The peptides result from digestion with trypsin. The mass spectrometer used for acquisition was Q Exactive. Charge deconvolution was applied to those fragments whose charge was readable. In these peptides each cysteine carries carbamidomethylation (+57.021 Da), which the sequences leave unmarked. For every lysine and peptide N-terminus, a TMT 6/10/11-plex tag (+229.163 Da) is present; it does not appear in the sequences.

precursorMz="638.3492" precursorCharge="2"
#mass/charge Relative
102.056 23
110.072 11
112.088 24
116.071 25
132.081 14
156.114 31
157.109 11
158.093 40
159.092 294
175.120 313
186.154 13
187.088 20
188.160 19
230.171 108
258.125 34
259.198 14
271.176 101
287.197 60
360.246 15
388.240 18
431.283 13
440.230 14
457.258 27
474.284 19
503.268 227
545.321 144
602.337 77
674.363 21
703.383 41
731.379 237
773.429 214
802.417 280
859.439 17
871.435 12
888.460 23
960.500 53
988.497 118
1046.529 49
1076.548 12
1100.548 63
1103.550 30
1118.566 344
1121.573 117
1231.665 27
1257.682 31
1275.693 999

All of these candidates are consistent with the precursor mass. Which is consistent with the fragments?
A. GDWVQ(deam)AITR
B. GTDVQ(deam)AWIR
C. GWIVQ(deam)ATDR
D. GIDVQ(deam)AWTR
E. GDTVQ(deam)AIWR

Option: B; peptide: GTDVQ(deam)AWIR.

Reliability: secure
What each peak is: 1275.693 [precursor]; 175.120 [y1]; 159.092 [imm W]; 802.417 [b6]; 731.379 [b5]; 503.268 [b3]; 773.429 [y6]; 545.321 [y4]; 988.497 [b7]; 230.171 [tag ion]; 271.176 [y2-NH3]; 602.337 [b4]; 960.500 [a7]; 703.383 [a5]; 158.093 [y1-NH3]; 258.125 [int(AW)]; 457.258 [y3-NH3]; 112.088 [imm R-NH3]; 888.460 [y7]; 674.363 [y5]; 474.284 [y3]; 388.240 [b2]; 360.246 [a2]; 259.198 [a1]; 871.435 [y7-NH3]; 157.109 [y1-H2O]